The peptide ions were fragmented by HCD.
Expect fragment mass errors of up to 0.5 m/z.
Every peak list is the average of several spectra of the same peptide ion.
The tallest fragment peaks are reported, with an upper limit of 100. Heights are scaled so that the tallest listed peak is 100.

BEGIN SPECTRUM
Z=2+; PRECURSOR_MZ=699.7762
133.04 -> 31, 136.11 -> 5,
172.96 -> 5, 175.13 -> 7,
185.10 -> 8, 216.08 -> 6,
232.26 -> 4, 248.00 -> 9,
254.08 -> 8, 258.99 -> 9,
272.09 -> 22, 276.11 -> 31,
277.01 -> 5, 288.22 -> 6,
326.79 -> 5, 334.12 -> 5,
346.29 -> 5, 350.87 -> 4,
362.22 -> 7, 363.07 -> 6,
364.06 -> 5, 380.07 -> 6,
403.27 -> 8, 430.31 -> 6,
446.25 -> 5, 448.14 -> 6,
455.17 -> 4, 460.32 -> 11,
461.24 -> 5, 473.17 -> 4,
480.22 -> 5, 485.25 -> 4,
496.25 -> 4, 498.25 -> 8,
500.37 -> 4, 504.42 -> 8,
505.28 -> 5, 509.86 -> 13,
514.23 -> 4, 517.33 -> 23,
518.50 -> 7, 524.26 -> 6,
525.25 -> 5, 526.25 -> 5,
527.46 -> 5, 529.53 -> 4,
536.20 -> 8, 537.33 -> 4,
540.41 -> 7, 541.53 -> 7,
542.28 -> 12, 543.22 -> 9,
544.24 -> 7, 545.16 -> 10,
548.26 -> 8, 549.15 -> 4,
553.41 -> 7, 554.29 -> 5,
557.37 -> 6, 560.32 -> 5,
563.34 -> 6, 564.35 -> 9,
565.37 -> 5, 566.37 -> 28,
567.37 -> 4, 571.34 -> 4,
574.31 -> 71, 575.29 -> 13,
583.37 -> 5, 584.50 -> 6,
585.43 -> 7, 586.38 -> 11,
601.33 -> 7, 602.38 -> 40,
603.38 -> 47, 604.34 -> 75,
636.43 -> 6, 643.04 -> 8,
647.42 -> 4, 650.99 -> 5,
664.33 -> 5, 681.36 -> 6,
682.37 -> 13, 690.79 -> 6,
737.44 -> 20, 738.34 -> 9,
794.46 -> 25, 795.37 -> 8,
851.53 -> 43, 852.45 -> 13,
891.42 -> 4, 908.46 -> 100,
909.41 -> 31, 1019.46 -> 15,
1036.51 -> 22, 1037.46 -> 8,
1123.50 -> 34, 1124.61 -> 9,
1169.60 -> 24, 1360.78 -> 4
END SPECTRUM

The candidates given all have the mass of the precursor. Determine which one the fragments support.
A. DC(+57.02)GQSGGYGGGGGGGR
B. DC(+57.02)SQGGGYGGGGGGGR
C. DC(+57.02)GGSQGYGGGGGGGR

Choose B, DC(+57.02)SQGGGYGGGGGGGR.

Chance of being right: 99%
Assigned peaks: 136.11 -> imm Y | 175.13 -> y1 | 232.26 -> y2 | 248.00 -> a2 | 276.11 -> b2 | 346.29 -> y4 | 403.27 -> y5 | 460.32 -> y6 | 461.24 -> y6+i | 473.17 -> b4-H2O | 500.37 -> y7-NH3 | 517.33 -> y7 | 518.50 -> y7+i | 548.26 -> b5 | 557.37 -> y8-NH3 | 574.31 -> y8 | 575.29 -> y8+i | 690.79 -> p-H2O(2+) | 737.44 -> y9 | 738.34 -> y9+i | 794.46 -> y10 | 795.37 -> y10+i | 851.53 -> y11 | 852.45 -> y11+i | 891.42 -> y12-NH3 | 908.46 -> y12 | 909.41 -> y12+i | 1019.46 -> y13-NH3 | 1036.51 -> y13 | 1037.46 -> y13+i | 1123.50 -> y14 | 1124.61 -> y14+i